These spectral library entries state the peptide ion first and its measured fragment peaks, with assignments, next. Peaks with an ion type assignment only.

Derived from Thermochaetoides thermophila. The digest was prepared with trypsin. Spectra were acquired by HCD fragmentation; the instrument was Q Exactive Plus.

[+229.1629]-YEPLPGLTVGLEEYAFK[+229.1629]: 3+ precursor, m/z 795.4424
120.080 14 immonium F
136.075 18 immonium Y
230.170 32 intact tag
376.275 74 y1
522.272 14 b2
523.343 54 y2
594.380 45 y3
732.411 100 b4
757.442 44 y4
886.485 45 b6
999.568 23 b7
1015.525 23 y6
1082.611 17 b8-H2O
1100.623 18 b8
1185.636 18 y8
1199.681 15 b9
Confidence: 99%

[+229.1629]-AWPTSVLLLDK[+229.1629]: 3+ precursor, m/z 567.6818
199.180 11 LL-CO internal
227.175 6 LL internal
230.170 12 intact tag
301.207 5 b1
376.275 57 y1
487.286 30 b2
491.301 96 y2
604.386 100 y3
667.376 7 b4-H2O
685.386 10 b4
717.470 53 y4
744.424 4 a5
754.407 54 b5-H2O
772.418 60 b5
830.554 14 y5
843.492 12 a6
853.476 11 b6-H2O
871.486 76 b6
984.570 42 b7
1097.654 7 b8
Confidence: 99%

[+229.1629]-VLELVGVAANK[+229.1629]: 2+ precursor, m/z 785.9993
230.170 99 intact tag
301.243 29 a1
329.238 60 b1
376.274 56 y1
442.322 31 b2
490.319 24 y2
561.355 28 y3
571.364 93 b3
632.392 51 y4
684.448 73 b4
731.464 14 y5
776.994 15 prec-H2O²⁺
777.493 19 prec-NH3²⁺
783.518 60 b5
788.482 100 y6
840.537 37 b6
887.551 47 y7
939.607 33 b7
1000.634 37 y8
1010.643 21 b8
1081.678 13 b9
1129.676 29 y9
1242.761 39 y10
Confidence: 99%

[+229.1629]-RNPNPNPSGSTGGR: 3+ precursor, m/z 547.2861
158.092 8 y1-NH3
175.118 16 y1
212.102 17 NP internal
230.169 13 intact tag
250.660 8 b2²⁺
347.694 9 b4-NH3²⁺
356.208 30 b4²⁺
359.677 11 y8²⁺
404.734 12 b5²⁺
453.242 8 b6-NH3²⁺
461.755 39 b6²⁺
483.286 19 b2-NH3
534.262 19 y6
541.609 27 prec-NH3³⁺
541.942 30 prec-NH3³⁺ iso1
621.294 25 y7
694.382 25 b4-NH3
711.409 19 b4
718.346 100 y8
733.371 8 b13²⁺
832.390 12 y9
922.506 11 b6
929.442 23 y10
1140.536 9 y12
Confidence: 99%